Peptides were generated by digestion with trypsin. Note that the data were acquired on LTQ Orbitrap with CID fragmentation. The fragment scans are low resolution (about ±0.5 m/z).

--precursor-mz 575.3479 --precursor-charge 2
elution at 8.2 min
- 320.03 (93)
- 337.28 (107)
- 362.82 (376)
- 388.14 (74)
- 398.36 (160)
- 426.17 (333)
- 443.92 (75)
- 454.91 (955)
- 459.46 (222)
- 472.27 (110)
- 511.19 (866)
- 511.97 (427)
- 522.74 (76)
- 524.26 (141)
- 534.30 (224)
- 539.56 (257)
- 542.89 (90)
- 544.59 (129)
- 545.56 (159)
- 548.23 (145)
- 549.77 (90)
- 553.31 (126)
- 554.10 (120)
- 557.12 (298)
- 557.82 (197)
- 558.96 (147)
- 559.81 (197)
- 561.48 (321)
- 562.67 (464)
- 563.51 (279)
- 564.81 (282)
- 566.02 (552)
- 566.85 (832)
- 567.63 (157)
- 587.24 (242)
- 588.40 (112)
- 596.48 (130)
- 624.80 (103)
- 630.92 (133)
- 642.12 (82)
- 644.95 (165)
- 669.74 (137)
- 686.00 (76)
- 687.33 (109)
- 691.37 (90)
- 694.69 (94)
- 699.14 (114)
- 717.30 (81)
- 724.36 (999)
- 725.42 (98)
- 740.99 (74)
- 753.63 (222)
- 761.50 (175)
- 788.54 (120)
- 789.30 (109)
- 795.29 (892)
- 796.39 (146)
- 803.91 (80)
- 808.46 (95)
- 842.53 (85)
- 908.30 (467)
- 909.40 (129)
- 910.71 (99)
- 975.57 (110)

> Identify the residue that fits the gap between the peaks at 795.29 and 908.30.
Difference 113.01, in line with leucine or isoleucine (L/I) (residue mass 113.08).

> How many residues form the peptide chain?
Its length is 10 residues.

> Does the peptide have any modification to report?
No modification to report.

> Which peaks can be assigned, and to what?
m/z 388.14: y3
m/z 587.24: y5
m/z 724.36: y6
m/z 362.82: y6²⁺
m/z 795.29: y7
m/z 908.30: y8
m/z 454.91: y8²⁺
m/z 511.19: y9²⁺
m/z 426.17: b4
m/z 691.37: b6
m/z 975.57: b9
m/z 337.28: b3-H2O
m/z 398.36: y7²⁺ or a4
m/z 566.02: p-H2O²⁺
m/z 588.40: y5 13C
m/z 725.42: y6 13C
m/z 796.39: y7 13C
m/z 909.40: y8 13C

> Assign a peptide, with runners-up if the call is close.
KILAHQANVR
Confidence in the match: 99%

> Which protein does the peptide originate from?
Beta-ketoacyl-[acyl-carrier-protein] synthase III (fabH, A0A2T5IKG6), residues 247 to 256.